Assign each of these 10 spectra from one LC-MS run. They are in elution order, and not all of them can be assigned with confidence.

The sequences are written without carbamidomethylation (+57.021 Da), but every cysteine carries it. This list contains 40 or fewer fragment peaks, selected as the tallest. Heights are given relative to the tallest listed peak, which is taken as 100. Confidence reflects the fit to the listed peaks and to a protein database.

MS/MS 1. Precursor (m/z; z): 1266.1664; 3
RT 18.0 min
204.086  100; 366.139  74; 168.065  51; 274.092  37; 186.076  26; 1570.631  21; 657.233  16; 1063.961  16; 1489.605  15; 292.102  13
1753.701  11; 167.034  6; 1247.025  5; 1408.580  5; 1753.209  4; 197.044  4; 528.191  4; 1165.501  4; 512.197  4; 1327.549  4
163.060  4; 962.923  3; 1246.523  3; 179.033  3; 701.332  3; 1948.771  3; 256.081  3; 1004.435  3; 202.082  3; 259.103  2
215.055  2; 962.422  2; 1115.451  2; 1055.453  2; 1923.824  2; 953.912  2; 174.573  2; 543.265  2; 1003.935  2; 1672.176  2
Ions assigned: oxonium HexNAc-2H2O = 168.065 | oxonium HexNAc-H2O = 186.076 | b2 = 202.082 | oxonium HexNAc = 204.086 | b3 = 259.103 | oxonium NeuAc-H2O = 274.092 | oxonium NeuAc = 292.102 | oxonium HexHexNAc = 366.139 | oxonium Hex2HexNAc = 528.191 | y5 = 543.265 | oxonium HexHexNAcNeuAc = 657.233 | y7 = 701.332 | Y0^2 = 962.422 | Y0^2+i = 962.923 | Y1^2 = 1063.961 | Y2^2 = 1165.501 | Y3^2 = 1246.523 | Y3^2+i = 1247.025 | Y4^2 = 1327.549 | Y5^2 = 1408.580 | Y0 = 1923.824
Putative peptide: NSGLYTCQANNSASGHSR with an N-glycan of about 1873 Da, composition not settled, probability 90%

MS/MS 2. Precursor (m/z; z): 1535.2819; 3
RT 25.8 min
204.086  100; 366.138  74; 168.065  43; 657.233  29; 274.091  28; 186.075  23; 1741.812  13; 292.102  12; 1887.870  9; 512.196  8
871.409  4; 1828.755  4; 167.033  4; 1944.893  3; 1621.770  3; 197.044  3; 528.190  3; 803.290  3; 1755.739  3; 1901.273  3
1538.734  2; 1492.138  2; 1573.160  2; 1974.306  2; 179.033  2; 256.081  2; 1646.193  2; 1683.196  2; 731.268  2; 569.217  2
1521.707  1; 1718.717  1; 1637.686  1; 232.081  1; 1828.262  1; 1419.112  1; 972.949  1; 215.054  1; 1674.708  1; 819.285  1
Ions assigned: none
Putative peptide: unidentified

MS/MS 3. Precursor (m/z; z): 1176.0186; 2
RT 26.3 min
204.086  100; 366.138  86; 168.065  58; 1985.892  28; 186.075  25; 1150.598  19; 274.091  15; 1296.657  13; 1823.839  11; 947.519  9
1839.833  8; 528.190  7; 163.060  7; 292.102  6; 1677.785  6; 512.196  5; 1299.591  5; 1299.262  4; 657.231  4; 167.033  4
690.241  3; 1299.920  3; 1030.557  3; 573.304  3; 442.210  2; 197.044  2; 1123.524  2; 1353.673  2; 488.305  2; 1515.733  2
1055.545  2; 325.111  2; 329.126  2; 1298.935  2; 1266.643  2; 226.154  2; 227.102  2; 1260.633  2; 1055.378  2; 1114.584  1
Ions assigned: oxonium HexNAc-2H2O = 168.065 | oxonium HexNAc-H2O = 186.075 | oxonium HexNAc = 204.086 | b3-18 = 329.126 | oxonium HexHexNAc = 366.138 | b4-18 = 442.210 | y4 = 488.305 | oxonium HexHexNAcFuc = 512.196 | oxonium Hex2HexNAc = 528.190 | b5 = 573.304 | Y0 = 947.519 | Y1 = 1150.598 | Y1+Fuc = 1296.657 | Y2 = 1353.673 | Y3 = 1515.733 | Y4 = 1677.785 | Y5 = 1839.833
Putative peptide: NMTLLVEK with an N-glycan of about 1404 Da, composition not settled, probability 90%

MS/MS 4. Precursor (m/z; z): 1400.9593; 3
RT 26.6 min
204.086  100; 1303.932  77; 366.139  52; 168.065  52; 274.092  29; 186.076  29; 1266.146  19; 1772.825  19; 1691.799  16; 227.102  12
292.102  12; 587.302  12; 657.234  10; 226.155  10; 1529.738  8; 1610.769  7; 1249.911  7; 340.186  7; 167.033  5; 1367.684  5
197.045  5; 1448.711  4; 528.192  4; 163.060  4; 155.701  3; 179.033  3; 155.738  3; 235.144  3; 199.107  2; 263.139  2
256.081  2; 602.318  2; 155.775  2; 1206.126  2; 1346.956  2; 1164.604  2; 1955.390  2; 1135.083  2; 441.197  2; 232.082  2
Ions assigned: none
Putative peptide: unassigned

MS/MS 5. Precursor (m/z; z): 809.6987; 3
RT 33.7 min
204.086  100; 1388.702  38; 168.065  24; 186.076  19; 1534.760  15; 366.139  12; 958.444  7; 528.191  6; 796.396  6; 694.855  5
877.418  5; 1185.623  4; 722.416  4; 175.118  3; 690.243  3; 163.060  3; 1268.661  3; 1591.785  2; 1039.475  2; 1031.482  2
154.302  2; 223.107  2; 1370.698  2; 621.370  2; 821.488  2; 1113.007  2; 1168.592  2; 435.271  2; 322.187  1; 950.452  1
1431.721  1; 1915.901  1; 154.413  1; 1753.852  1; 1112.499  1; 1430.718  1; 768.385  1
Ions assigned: oxonium HexNAc-2H2O = 168.065 | y1 = 175.118 | oxonium HexNAc-H2O = 186.076 | oxonium HexNAc = 204.086 | a2 = 223.107 | y2 = 322.187 | oxonium HexHexNAc = 366.139 | y3 = 435.271 | oxonium Hex2HexNAc = 528.191 | y5 = 621.370 | Y1^2 = 694.855 | y6 = 722.416 | Y2^2 = 796.396 | y7 = 821.488 | Y3^2 = 877.418 | Y4^2 = 958.444 | Y5^2 = 1039.475 | Y0 = 1185.623 | Y1 = 1388.702 | Y1+Fuc = 1534.760 | Y2 = 1591.785 | Y4 = 1915.901
Putative peptide: SYN(HexNAc3Hex3Fuc1)VTSVLFR, probability 90%
Share of listed intensity explained: 91% | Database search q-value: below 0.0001

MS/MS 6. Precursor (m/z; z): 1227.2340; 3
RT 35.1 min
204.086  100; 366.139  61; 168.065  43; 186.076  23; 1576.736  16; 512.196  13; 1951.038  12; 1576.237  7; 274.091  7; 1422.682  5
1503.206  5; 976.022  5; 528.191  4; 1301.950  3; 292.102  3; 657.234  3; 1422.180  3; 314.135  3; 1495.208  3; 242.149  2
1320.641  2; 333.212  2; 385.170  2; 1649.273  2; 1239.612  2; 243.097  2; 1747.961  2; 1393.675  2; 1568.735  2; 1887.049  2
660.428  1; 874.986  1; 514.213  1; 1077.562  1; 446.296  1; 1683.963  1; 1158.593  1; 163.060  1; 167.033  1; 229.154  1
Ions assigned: oxonium HexNAc-2H2O = 168.065 | oxonium HexNAc-H2O = 186.076 | oxonium HexNAc = 204.086 | y2-17 = 229.154 | b2 = 242.149 | y3 = 333.212 | oxonium HexHexNAc = 366.139 | y4 = 446.296 | oxonium HexHexNAcFuc = 512.196 | oxonium Hex2HexNAc = 528.191 | y6 = 660.428 | Y1^2 = 976.022 | Y2^2 = 1077.562 | Y3^2 = 1158.593 | Y4^2 = 1239.612 | Y5^2 = 1320.641 | Y0 = 1747.961 | Y1 = 1951.038
Putative peptide: LQLSNGNM(ox)TLTLLSVK carrying about 1931 Da of N-glycan of unsettled composition, taking the precursor as the M+1 isotope peak, probability 90%

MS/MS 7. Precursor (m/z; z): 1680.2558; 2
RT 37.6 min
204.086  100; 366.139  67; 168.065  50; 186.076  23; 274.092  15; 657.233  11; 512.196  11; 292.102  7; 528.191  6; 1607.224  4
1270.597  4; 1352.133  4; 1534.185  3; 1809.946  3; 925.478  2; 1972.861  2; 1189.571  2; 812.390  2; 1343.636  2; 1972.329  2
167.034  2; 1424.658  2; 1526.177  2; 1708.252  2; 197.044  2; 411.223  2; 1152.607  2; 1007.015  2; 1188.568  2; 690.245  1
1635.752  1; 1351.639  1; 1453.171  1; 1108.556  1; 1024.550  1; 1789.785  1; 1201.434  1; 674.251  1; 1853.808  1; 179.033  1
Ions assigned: oxonium HexNAc-2H2O = 168.065 | oxonium HexNAc-H2O = 186.076 | oxonium HexNAc = 204.086 | oxonium HexHexNAc = 366.139 | y3 = 411.223 | oxonium HexHexNAcFuc = 512.196 | oxonium Hex2HexNAc = 528.191 | y6 = 812.390 | y7 = 925.478 | Y1^2 = 1007.015 | y8 = 1024.550 | Y2^2 = 1108.556 | y9 = 1152.607 | Y3^2 = 1189.571 | Y4^2 = 1270.597 | Y5^2 = 1351.639 | Y5^2+i = 1352.133 | Y0 = 1809.946
Putative peptide: LNDTTLQVLNTWYTK plus an N-glycan near 1550 Da; its composition is open, probability 90%

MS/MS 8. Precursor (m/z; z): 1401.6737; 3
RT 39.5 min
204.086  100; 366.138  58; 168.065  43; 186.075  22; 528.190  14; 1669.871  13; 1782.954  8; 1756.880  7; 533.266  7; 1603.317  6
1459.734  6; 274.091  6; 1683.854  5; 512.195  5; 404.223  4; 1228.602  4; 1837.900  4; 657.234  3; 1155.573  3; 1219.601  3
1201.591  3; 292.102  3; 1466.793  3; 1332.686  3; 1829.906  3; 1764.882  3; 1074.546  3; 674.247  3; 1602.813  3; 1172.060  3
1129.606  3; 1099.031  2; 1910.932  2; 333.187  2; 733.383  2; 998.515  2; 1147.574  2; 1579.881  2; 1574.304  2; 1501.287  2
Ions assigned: oxonium HexNAc-2H2O = 168.065 | oxonium HexNAc-H2O = 186.075 | oxonium HexNAc = 204.086 | y3 = 333.187 | oxonium HexHexNAc = 366.138 | y4 = 404.223 | oxonium HexHexNAcFuc = 512.195 | oxonium Hex2HexNAc = 528.190 | y5 = 533.266 | y7 = 733.383 | b10-18 = 998.515 | b11 = 1129.606 | y14 = 1466.793 | Y2^2 = 1501.287 | Y2+Fuc^2 = 1574.304 | y15 = 1579.881
Putative peptide: EANLTSSVTILPLPLQNATVEAGTR, glycosylated (about 1607 Da of glycan, composition uncertain), taking the precursor as the M+1 isotope peak, probability 90%

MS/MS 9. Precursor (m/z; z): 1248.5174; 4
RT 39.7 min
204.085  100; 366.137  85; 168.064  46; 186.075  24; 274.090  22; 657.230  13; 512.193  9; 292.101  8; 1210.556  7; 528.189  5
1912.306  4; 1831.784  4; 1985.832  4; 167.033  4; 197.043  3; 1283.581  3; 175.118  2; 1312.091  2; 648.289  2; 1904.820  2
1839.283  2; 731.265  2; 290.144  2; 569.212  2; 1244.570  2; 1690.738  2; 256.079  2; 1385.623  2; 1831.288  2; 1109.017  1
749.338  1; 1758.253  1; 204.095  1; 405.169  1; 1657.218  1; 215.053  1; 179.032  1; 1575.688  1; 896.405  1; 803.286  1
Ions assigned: oxonium HexNAc-2H2O = 168.064 | y1 = 175.118 | oxonium HexNAc-H2O = 186.075 | oxonium HexNAc = 204.085 | oxonium NeuAc-H2O = 274.090 | y2 = 290.144 | oxonium NeuAc = 292.101 | oxonium HexHexNAc = 366.137 | y3 = 405.169 | oxonium HexHexNAcFuc = 512.193 | oxonium Hex2HexNAc = 528.189 | y6 = 648.289 | oxonium HexHexNAcNeuAc = 657.230 | y7 = 749.338 | y8 = 896.405 | Y0^2 = 1109.017 | Y1^2 = 1210.556 | Y1+Fuc^2 = 1283.581 | Y2^2 = 1312.091
Putative peptide: SLGSGGSVSQLFSNFTGSVDDR, glycosylated (about 2774 Da of glycan, composition uncertain), probability 90%

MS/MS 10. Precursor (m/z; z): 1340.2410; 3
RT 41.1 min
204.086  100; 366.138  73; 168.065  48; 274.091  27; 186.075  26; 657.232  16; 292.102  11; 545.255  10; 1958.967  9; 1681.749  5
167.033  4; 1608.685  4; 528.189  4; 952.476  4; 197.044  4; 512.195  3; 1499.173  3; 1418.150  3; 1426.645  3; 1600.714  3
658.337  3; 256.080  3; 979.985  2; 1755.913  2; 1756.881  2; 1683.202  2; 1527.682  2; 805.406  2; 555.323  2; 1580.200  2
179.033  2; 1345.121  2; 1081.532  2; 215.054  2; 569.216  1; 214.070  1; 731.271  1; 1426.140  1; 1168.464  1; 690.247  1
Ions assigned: oxonium HexNAc-2H2O = 168.065 | oxonium HexNAc-H2O = 186.075 | oxonium HexNAc = 204.086 | oxonium NeuAc-H2O = 274.091 | oxonium NeuAc = 292.102 | oxonium HexHexNAc = 366.138 | oxonium HexHexNAcFuc = 512.195 | oxonium Hex2HexNAc = 528.189 | y5 = 545.255 | oxonium HexHexNAcNeuAc = 657.232 | y6 = 658.337 | y7 = 805.406 | y8 = 952.476 | Y1^2 = 979.985 | b10-17 = 1081.532 | Y0 = 1755.913 | Y1 = 1958.967
Putative peptide: YLGN(HexNAc5Hex5Fuc1NeuAc1)ATAIFFLPDEGK, probability 90%
Share of listed intensity explained: 87% | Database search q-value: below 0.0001

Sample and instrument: Digestion: trypsin. Peptide fragmentation: HCD.